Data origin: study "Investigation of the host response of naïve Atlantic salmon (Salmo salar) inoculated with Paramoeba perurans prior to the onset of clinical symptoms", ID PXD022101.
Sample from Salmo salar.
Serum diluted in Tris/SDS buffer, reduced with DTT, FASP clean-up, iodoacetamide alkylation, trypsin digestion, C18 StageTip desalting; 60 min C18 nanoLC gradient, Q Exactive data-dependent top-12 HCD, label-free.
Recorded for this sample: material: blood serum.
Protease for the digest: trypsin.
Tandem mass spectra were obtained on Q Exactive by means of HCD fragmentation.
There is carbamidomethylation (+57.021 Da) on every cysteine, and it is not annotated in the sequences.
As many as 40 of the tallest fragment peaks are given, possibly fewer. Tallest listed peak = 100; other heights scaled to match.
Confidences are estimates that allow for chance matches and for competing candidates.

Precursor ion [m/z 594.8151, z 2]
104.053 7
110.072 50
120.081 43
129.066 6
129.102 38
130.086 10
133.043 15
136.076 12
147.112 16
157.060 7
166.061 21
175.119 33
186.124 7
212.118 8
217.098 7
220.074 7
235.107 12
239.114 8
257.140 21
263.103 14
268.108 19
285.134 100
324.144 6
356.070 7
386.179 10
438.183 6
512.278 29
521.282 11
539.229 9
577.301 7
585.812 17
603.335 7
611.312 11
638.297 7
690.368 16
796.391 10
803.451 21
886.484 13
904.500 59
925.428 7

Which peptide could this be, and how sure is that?
FHTLSGWGKR, secure

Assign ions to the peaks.
175.119 [y1], 603.335 [y5], 690.368 [y6], 803.451 [y7], 904.500 [y8], 521.282 [y9(2+)], 285.134 [b2], 386.179 [b3], 886.484 [y8-18], 512.278 [y9-18(2+)], 257.140 [a2], 585.812 [precursor-18(2+)], 186.124 [int. GK], 239.114 [int. HT], 110.072 [imm H], 120.081 [imm F]

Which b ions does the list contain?
b2 and b3.